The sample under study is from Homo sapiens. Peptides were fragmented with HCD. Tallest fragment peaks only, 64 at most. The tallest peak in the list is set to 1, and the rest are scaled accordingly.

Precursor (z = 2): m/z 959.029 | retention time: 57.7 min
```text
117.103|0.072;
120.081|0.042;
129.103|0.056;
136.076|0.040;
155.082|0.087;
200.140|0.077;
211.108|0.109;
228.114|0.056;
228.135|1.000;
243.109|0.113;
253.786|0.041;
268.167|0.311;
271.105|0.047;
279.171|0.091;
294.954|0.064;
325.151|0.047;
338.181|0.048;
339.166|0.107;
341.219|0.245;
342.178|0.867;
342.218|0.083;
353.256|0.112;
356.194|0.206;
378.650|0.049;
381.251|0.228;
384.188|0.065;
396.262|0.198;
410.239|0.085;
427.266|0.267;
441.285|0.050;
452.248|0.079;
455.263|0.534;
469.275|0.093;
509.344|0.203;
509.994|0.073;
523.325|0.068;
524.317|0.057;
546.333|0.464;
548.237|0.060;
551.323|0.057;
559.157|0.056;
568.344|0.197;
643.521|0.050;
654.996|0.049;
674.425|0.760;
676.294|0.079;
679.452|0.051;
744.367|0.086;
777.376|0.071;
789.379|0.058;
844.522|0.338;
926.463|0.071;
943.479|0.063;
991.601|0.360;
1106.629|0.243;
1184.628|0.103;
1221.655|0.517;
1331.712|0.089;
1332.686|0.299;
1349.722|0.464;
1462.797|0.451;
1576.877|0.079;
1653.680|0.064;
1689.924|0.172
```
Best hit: VQNLLQDDFGIKPGIIF
Probability: 99%
Modified residues: none; Calculated monoisotopic mass: 1916.0407 Da; Cleavages seen: 10 of 16; Protein match: TIR domain-containing adapter molecule 2 (TICAM2, Q86XR7); Residues: 96-112; Observed mass: 1916.043 Da; Residues whose order the peaks leave open: V1-Q2, F9-I11, P13-I15, I16-F17
Fragment assignments:
```text
117.103|0.072 (?);
120.081|0.042 (imm F);
129.103|0.056 (?);
136.076|0.040 (?);
155.082|0.087 (int(PG));
200.140|0.077 (a2);
211.108|0.109 (b2-17);
228.114|0.056 (?);
228.135|1.000 (b2);
243.109|0.113 (int(QN));
253.786|0.041 (?);
268.167|0.311 (int(PGI));
271.105|0.047 (?);
279.171|0.091 (y2);
294.954|0.064 (?);
325.151|0.047 (b3-17);
338.181|0.048 (?);
339.166|0.107 (?);
341.219|0.245 (int(NLL));
342.178|0.867 (b3);
342.218|0.083 (?);
353.256|0.112 (?);
356.194|0.206 (int(QNL));
378.650|0.049 (?);
381.251|0.228 (int(PGII));
384.188|0.065 (?);
396.262|0.198 (int(GIKP));
410.239|0.085 (?);
427.266|0.267 (a4);
441.285|0.050 (?);
452.248|0.079 (?);
455.263|0.534 (b4);
469.275|0.093 (int(QNLL));
509.344|0.203 (?);
509.994|0.073 (?);
523.325|0.068 (?);
524.317|0.057 (?);
546.333|0.464 (y5);
548.237|0.060 (?);
551.323|0.057 (b5-17);
559.157|0.056 (?);
568.344|0.197 (b5);
643.521|0.050 (?);
654.996|0.049 (?);
674.425|0.760 (y6);
676.294|0.079 (?);
679.452|0.051 (?);
744.367|0.086 (?);
777.376|0.071 (?);
789.379|0.058 (?);
844.522|0.338 (?);
926.463|0.071 (b8);
943.479|0.063 (?);
991.601|0.360 (y9);
1106.629|0.243 (y10);
1184.628|0.103 (?);
1221.655|0.517 (y11);
1331.712|0.089 (y12-18);
1332.686|0.299 (y12-17);
1349.722|0.464 (y12);
1462.797|0.451 (y13);
1576.877|0.079 (?);
1653.680|0.064 (?);
1689.924|0.172 (y15)
```